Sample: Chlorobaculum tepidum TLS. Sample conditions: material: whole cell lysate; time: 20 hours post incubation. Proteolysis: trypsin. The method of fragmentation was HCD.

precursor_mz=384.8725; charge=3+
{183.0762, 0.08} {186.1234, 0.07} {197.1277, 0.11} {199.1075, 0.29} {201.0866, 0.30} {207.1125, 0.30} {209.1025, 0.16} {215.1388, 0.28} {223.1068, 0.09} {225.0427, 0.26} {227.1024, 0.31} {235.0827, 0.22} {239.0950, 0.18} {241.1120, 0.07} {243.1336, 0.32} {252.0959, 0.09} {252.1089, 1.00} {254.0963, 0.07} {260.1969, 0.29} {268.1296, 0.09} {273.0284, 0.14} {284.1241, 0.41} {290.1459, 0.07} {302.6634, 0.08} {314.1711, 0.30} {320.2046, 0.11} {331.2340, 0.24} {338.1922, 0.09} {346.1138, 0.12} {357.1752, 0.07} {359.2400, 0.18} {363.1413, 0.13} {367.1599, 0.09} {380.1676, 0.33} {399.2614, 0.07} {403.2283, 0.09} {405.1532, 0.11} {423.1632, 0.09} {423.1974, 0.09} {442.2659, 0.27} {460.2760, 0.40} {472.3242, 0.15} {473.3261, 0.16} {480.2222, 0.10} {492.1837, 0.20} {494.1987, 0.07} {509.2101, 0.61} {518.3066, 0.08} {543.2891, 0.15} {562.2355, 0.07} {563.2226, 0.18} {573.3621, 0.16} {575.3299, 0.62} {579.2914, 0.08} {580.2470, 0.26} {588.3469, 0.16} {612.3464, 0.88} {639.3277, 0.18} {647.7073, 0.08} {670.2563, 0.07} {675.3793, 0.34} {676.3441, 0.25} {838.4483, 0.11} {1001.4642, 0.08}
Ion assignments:
* 260.1969 = y2
* 331.2340 = y3
* 460.2760 = y4
* 573.3621 = y5
* 252.1089 = b2
* 380.1676 = b3
* 509.2101 = b4
* 580.2470 = b5
* 442.2659 = y4-18
* 235.0827 = b2-17
* 363.1413 = b3-17
* 492.1837 = b4-17
* 562.2355 = b5-18
* 563.2226 = b5-17
Sequences that fit:
  NHQEAIEAIK, 99%
Formula: C49H81N15O17
Precursor error: +1.9 ppm
Protein's organism: Chlorobaculum tepidum
Observed mass: 1151.596 Da
Order not fixed by the main ion series: N1-H2, I9-K10
Another precursor seems to contribute: LEAYSGKLDR (3+), giving b2 243.1336, y2 290.1459, b3 314.1711, y3 403.2283, y5 588.3469, y6 675.3793